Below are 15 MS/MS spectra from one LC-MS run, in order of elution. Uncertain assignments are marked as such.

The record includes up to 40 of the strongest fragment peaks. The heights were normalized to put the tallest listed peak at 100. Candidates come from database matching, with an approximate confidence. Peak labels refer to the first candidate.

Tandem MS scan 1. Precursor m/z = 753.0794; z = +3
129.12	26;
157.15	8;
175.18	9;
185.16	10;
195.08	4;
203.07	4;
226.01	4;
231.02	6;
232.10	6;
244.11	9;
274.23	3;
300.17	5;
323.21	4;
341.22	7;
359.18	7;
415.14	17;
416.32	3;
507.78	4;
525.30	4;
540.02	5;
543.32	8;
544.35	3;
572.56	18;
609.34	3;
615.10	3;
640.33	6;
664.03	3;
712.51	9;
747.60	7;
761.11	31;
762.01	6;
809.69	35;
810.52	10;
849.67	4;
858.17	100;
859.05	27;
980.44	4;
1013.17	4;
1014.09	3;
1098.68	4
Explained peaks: 175.18 (y1 +R); 609.34 (y5); 664.03 (y12(2+)); 712.51 (y13(2+) +P); 761.11 (y14(2+) +P); 809.69 (y15(2+) +P); 858.17 (y16(2+) +P); 572.56 (y16(3+)); 185.16 (b2 +AL); 300.17 (b3 +D); 415.14 (b4 +D); 543.32 (b5 +K); 640.33 (b6 +P); 525.30 (b5-18); 416.32 (b4 iso1); 544.35 (b5 iso1)
Putative peptide: ALDDKPPPPPPPVGNRPSIHR
Confidence: very strong, 99%
Could also be: n/a
Bonds covered: 10 of 20 | Stretches of unproven order: A1-L2, P10-R16, P17-H20

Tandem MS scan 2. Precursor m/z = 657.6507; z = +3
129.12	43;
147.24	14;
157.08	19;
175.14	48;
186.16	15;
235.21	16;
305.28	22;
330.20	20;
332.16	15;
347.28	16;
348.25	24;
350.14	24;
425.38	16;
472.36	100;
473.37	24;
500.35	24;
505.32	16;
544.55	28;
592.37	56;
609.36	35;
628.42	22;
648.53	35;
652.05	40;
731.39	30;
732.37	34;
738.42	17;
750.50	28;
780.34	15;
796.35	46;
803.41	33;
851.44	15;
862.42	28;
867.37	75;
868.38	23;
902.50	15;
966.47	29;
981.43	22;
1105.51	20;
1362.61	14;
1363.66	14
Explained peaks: 175.14 (y1 +R); 472.36 (y4 +PSI); 609.36 (y5 +H); 305.28 (y5(2+)); 738.42 (y6 +E); 981.43 (y8 +DQ); 500.35 (b4); 628.42 (b5 +Q); 731.39 (b6 +C); 862.42 (b7 +M); 1105.51 (b9 +QD); 1362.61 (b11 +QE); 750.50 (b12(2+) +H); 157.08 (y1-18); 592.37 (y5-17); 544.55 (b9-18(2+)); 129.12 (a1); 652.05 (prec-18(3+)); 473.37 (y4 iso1); 1363.66 (b11 iso1)
Putative peptide: RMLVQCMQDQEHPSIR
Confidence: strong, 90%
Could also be: n/a

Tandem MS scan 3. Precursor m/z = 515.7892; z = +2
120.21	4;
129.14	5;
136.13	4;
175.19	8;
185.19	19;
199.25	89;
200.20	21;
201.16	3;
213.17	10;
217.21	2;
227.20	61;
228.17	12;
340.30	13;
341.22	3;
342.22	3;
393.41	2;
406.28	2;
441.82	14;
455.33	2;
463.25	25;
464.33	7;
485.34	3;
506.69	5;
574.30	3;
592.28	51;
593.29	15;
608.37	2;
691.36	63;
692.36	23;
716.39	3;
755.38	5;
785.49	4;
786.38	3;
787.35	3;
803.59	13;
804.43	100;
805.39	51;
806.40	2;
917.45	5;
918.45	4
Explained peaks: 175.19 (y1 +R); 406.28 (y3 +CQ); 463.25 (y4 +G); 592.28 (y5 +E); 691.36 (y6 +V); 804.43 (y7 +I); 917.45 (y8 +I); 227.20 (b2 +LI); 340.30 (b3 +I); 574.30 (y5-18); 787.35 (y7-17); 608.37 (b6-17); 199.25 (a2); 464.33 (y4 iso1); 593.29 (y5 iso1); 692.36 (y6 iso1); 805.39 (y7 iso1); 918.45 (y8 iso1)
Putative peptide: LIIVEGCQR
Confidence: strong, 90%
Could also be: n/a

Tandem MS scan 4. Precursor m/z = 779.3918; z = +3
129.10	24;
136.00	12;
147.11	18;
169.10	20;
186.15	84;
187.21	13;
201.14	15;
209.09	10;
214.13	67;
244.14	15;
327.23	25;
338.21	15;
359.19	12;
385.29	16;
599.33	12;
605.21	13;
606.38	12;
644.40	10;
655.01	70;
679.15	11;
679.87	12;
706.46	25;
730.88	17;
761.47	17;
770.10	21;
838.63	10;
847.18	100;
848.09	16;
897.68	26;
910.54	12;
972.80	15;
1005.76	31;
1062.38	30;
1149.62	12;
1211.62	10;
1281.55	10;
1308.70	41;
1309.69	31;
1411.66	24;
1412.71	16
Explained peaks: 147.11 (y1 +K); 244.14 (y2 +P); 201.14 (y3(2+) +R); 1211.62 (y10); 1308.70 (y11 +P); 655.01 (y11(2+)); 1411.66 (y12 +C); 706.46 (y12(2+)); 847.18 (y15(2+) +PAI); 897.68 (y16(2+) +T); 1005.76 (y18(2+) +SE); 1062.38 (y19(2+) +L); 214.13 (b2 +NV); 327.23 (b3 +L); 644.40 (b6 +SET); 129.10 (y1-18); 186.15 (a2); 1309.69 (y11 iso1); 1412.71 (y12 iso1)
Putative peptide: NVLSETPAICPPQNTENQRPK
Confidence: strong, 90%
Could also be: n/a

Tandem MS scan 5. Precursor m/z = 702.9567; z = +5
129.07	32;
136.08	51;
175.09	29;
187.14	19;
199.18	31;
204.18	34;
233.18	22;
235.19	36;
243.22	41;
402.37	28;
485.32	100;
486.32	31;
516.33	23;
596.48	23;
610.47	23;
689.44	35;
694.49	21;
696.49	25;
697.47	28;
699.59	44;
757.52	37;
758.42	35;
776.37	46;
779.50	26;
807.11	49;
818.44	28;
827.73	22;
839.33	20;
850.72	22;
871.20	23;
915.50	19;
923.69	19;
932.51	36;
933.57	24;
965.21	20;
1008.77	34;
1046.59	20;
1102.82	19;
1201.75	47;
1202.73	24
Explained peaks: 175.09 (y1 +R); 696.49 (y5); 757.52 (y12(2+)); 807.11 (y13(2+) +V); 871.20 (y14(2+) +Q); 965.21 (y16(2+) +ST); 1008.77 (y17(2+) +S); 818.44 (b7); 610.47 (b10(2+) +YTH); 187.14 (a2); 699.59 (prec-18(5+)); 136.08 (immonium Y)
Putative peptide: VDYNRLGYTHLYSSTQVSVRPLQHTQYER
Confidence: strong, 90%
Could also be: n/a
Bonds covered: 9 of 28 | Stretches of unproven order: V1-G7, Y8-H10, L11-Y12, S14-T15, S18-H24, T25-E28

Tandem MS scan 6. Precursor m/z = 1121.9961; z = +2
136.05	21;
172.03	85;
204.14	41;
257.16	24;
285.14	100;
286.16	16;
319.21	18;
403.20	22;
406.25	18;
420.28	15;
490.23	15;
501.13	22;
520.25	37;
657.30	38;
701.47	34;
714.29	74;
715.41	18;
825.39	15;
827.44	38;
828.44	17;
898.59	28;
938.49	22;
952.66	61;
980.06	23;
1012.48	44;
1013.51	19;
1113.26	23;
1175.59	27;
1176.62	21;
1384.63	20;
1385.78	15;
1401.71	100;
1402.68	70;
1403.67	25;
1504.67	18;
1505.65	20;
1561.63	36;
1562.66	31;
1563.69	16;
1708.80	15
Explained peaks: 204.14 (y2 +GK); 319.21 (y3 +D); 406.25 (y4 +S); 520.25 (y5 +N); 657.30 (y6 +H); 714.29 (y7 +G); 827.44 (y8 +L); 1012.48 (y10 +GQ); 1175.59 (y11 +Y); 1401.71 (y13 +PE); 701.47 (y13(2+)); 1504.67 (y14 +C); 1561.63 (y15 +G); 1708.80 (y16 +F); 898.59 (y17(2+) +S); 980.06 (y18(2+) +Y); 172.03 (b2 +GN); 285.14 (b3 +L); 938.49 (y9-17); 1384.63 (y13-17); 825.39 (b8-17); 257.16 (a3); 420.28 (a4); 1113.26 (prec-18(2+)); 136.05 (immonium Y); 715.41 (y7 iso1); 828.44 (y8 iso1); 1013.51 (y10 iso1); 1176.62 (y11 iso1); 1385.78 (y13-17 iso1); 1402.68 (y13 iso1); 1505.65 (y14 iso1); 1562.66 (y15 iso1)
Putative peptide: GNLYSFGCPEYGQLGHNSDGK
Confidence: strong, 90%
Could also be: n/a

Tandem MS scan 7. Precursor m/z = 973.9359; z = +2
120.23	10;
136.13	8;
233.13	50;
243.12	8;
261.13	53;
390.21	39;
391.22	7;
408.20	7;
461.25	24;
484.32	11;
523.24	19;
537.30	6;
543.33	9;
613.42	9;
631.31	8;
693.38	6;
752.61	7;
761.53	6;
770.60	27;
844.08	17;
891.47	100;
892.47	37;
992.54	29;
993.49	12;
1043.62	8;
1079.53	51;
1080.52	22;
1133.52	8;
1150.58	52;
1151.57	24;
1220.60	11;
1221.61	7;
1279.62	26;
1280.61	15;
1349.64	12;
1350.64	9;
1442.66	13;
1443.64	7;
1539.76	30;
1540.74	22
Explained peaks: 523.24 (y5); 693.38 (y7 +GI); 891.47 (y9 +PT); 992.54 (y10 +T); 1079.53 (y11 +S); 1150.58 (y12 +A); 1279.62 (y13 +E); 1442.66 (y14 +Y); 1539.76 (y15 +P); 770.60 (y15(2+)); 844.08 (y16(2+) +F); 261.13 (b2 +EM); 408.20 (b3 +F); 1133.52 (y12-17); 631.31 (y13-18(2+)); 761.53 (y15-18(2+)); 243.12 (b2-18); 390.21 (b3-18); 233.13 (a2); 120.23 (immonium F); 136.13 (immonium Y); 391.22 (b3-18 iso1); 892.47 (y9 iso1); 993.49 (y10 iso1); 1080.52 (y11 iso1); 1151.57 (y12 iso1); 1280.61 (y13 iso1); 1443.64 (y14 iso1); 1540.74 (y15 iso1)
Putative peptide: EMFPYEASTPTGISASCR
Confidence: strong, 90%
Could also be: n/a

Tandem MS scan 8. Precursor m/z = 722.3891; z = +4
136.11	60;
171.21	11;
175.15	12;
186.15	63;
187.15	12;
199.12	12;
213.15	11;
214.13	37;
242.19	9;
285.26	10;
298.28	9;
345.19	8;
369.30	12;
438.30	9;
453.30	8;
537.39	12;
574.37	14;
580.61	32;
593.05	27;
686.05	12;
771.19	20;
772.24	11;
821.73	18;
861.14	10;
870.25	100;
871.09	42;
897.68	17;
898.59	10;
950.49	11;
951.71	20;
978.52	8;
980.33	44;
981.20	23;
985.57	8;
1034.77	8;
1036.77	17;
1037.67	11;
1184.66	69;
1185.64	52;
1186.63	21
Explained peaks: 175.15 (y1 +R); 950.49 (y8); 1184.66 (y10 +PH); 593.05 (y10(2+)); 771.19 (y14(2+)); 821.73 (y15(2+) +T); 870.25 (y16(2+) +P); 580.61 (y16(3+)); 951.71 (y17(2+) +Y); 980.33 (y18(2+) +G); 1036.77 (y19(2+) +I); 214.13 (b2 +NV); 574.37 (b6); 985.57 (b10); 861.14 (y16-18(2+)); 453.30 (b5-18); 186.15 (a2); 285.26 (b3 or y2-18); 136.11 (immonium Y); 1185.64 (y10 iso1)
Putative peptide: NVASVCLQIGYPTVASVPHSIINGYKR
Confidence: strong, 90%
Could also be: n/a

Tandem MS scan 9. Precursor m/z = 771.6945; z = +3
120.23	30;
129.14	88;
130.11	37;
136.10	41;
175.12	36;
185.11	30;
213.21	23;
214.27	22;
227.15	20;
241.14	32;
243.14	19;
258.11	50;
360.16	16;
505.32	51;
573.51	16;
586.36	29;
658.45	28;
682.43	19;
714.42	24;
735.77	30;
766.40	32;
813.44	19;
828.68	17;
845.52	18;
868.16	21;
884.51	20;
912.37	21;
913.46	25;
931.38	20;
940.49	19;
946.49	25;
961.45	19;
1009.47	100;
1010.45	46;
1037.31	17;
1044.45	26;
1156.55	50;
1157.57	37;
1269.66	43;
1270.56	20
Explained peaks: 175.12 (y1 +R); 682.43 (y5); 912.37 (y7 +DD); 1009.47 (y8 +P); 505.32 (y8(2+)); 1156.55 (y9 +F); 1269.66 (y10 +I); 360.16 (b4); 931.38 (b9); 1044.45 (b10 +I); 868.16 (b16(2+)); 913.46 (b9-18); 120.23 (immonium F); 1010.45 (y8 iso1); 1270.56 (y10 iso1)
Putative peptide: TSGNVEDDLIIFPDDCEFKR
Confidence: strong, 90%
Could also be: n/a

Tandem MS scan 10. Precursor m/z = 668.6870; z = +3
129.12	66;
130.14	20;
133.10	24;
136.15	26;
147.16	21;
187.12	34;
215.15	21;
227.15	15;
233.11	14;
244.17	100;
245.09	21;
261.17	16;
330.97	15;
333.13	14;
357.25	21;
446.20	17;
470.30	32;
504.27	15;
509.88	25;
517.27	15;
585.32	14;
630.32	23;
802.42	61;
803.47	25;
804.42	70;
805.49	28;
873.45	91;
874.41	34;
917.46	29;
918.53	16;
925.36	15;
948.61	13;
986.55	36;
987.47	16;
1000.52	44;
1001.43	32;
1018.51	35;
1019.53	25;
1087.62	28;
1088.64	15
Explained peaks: 147.16 (y1 +K); 244.17 (y2 +P); 357.25 (y3 +L); 470.30 (y4 +L); 802.42 (y7 +DCN); 873.45 (y8 +A); 986.55 (y9 +L); 1087.62 (y10 +T); 504.27 (b4); 804.42 (b7 +GNE); 917.46 (b8 +L); 1018.51 (b9 +T); 509.88 (b9(2+)); 129.12 (y1-18); 227.15 (y2-17); 1000.52 (b9-18); 803.47 (y7 iso1); 805.49 (b7 iso1); 874.41 (y8 iso1); 918.53 (b8 iso1); 987.47 (y9 iso1); 1001.43 (b9-18 iso1); 1019.53 (b9 iso1); 1088.64 (y10 iso1)
Putative peptide: KFLDGNELTLADCNLLPK
Confidence: strong, 90%
Could also be: n/a

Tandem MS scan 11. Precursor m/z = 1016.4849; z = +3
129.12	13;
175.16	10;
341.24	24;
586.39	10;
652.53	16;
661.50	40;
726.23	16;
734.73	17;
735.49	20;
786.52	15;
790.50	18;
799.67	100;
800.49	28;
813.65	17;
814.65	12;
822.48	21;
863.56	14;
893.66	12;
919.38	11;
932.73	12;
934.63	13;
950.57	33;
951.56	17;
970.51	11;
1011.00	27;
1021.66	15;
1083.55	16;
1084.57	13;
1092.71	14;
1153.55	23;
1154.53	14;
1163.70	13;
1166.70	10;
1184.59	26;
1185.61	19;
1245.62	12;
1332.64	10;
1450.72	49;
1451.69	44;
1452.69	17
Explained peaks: 175.16 (y1 +R); 919.38 (y8); 1153.55 (y10 +SF); 1450.72 (y13 +PSI); 970.51 (b8); 1083.55 (b9 +I); 1184.59 (b10 +T); 734.73 (b12(2+) +HF); 799.67 (b13(2+) +E); 822.48 (b7-17); 661.50 (b11(2+) or b17(3+)); 726.23 (b6 or y13(2+)); 790.50 (y7 or y14(2+)); 1084.57 (b9 iso1); 1154.53 (y10 iso1); 1185.61 (b10 iso1); 1451.69 (y13 iso1)
Putative peptide: AYYRGDIMITHFEPSISFEGLCNEVR
Confidence: strong, 90%
Could also be: n/a

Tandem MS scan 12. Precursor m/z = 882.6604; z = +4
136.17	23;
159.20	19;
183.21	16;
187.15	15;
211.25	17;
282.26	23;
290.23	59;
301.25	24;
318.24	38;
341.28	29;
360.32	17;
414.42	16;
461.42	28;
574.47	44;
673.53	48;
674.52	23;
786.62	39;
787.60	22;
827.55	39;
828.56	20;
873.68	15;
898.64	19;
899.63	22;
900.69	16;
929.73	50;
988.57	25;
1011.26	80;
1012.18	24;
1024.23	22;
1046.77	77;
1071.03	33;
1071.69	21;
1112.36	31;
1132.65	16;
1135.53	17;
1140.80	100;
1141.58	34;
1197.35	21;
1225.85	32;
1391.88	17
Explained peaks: 341.28 (y3 +HGK); 827.55 (y7); 414.42 (y7(2+)); 898.64 (y8 +A); 929.73 (y16(2+)); 1011.26 (y17(2+) +Y); 1046.77 (y18(2+) +A); 1112.36 (y19(2+) +M); 1140.80 (y20(2+) +G); 1197.35 (y21(2+) +L); 1225.85 (y22(2+) +G); 1391.88 (y26(2+)); 1071.03 (y30(3+)); 318.24 (b2 +MW); 1135.53 (b11); 187.15 (y2-17); 290.23 (a2); 136.17 (immonium Y); 159.20 (immonium W); 828.56 (y7 iso1)
Putative peptide: MWPLAFGSGMGLGMAYSNCQHDFQAPYLLHGK
Confidence: strong, 90%
Could also be: n/a

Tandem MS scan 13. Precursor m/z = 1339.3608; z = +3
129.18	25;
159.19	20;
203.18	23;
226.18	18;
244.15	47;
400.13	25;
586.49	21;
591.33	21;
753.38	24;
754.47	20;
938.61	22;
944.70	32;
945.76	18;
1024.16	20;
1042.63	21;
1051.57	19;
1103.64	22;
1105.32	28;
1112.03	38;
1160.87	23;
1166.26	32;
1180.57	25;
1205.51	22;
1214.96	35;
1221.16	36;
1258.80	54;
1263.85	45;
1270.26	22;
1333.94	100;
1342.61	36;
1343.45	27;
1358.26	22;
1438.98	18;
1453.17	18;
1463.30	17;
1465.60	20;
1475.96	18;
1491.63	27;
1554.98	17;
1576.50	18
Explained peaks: 244.15 (y2 +PK); 591.33 (y5 +SFL); 1024.16 (y18(2+)); 1263.85 (y34(3+)); 400.13 (b4); 1112.03 (b20(2+)); 1160.87 (b21(2+) +V); 1342.61 (b24(2+) +PHQ); 129.18 (y1-18); 226.18 (y2-18)
Putative peptide: NLGDVGEKETETEVLLLEHDVPHQPFSQAVLSFLPK
Confidence: weak, 60%
Could also be: n/a

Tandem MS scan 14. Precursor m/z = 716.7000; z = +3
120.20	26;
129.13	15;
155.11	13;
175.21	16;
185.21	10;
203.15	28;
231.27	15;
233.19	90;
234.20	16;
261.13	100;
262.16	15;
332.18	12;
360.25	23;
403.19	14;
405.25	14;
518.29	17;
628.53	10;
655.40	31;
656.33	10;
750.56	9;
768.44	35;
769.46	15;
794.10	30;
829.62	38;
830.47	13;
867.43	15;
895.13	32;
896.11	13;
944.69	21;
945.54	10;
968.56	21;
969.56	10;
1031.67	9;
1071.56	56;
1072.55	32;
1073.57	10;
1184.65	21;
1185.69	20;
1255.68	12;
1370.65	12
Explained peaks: 175.21 (y1 +R); 405.25 (y3 +TE); 203.15 (y3(2+)); 518.29 (y4 +L); 655.40 (y5 +H); 768.44 (y6 +L); 867.43 (y7 +V); 968.56 (y8 +T); 1071.56 (y9 +C); 1184.65 (y10 +L); 1255.68 (y11 +A); 628.53 (y11(2+)); 1370.65 (y12 +D); 750.56 (y13(2+) +E); 794.10 (y14(2+) +S); 829.62 (y15(2+) +A); 895.13 (y16(2+) +M); 944.69 (y17(2+) +V); 261.13 (b2 +FL); 360.25 (b3 +V); 233.19 (a2); 332.18 (a3); 656.33 (y5 iso1); 769.46 (y6 iso1); 969.56 (y8 iso1); 1072.55 (y9 iso1); 1185.69 (y10 iso1)
Putative peptide: FLVMASEDALCTVLHLTER
Confidence: strong, 90%
Could also be: n/a

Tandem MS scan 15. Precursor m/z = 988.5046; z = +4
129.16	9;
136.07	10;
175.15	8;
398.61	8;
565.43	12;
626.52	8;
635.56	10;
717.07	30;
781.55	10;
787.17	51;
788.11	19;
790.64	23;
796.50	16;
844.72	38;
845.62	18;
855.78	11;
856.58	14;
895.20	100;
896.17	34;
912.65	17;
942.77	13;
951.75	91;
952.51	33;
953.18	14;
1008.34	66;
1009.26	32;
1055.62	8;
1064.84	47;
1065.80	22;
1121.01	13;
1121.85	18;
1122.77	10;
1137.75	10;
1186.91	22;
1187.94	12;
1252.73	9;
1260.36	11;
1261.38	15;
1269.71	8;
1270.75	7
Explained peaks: 175.15 (y1 +R); 565.43 (y10(2+)); 787.17 (y15(2+)); 844.72 (y16(2+) +D); 951.75 (y18(2+) +LT); 1008.34 (y19(2+) +L); 1064.84 (y20(2+) +L); 1186.91 (y22(2+) +ML); 1260.36 (y23(2+) +F); 1269.71 (b13); 635.56 (b13(2+)); 717.07 (b14(2+) +Y); 790.64 (b15(2+) +F); 855.78 (b16(2+) +M); 912.65 (b17(2+) +L); 942.77 (y18-18(2+)); 1055.62 (y20-18(2+)); 626.52 (b13-18(2+)); 895.20 (y24(3+) or y17(2+)); 1121.01 (y21(2+) or b32-18(3+)); 136.07 (immonium Y); 1270.75 (b13 iso1)
Putative peptide: FAAQAAHQGTASQYFMLLLLTDGAVTDVEATREAVVR
Confidence: strong, 90%
Could also be: n/a
Bonds covered: 11 of 36 | Stretches of unproven order: F1-Q13, L20-T21, G23-D27, V28-V36

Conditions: The sample derives from Homo sapiens. Sample details: strain: HEK; material: cell lysate; extract: GFP-Trap immunoprecipitation, on-bead trypsin/LysC digest; time: 2 days after transfection. Cleaved with trypsin. Measured on Orbitrap Fusion (HCD). Low-resolution MS/MS; allow 0.5 m/z on fragment masses.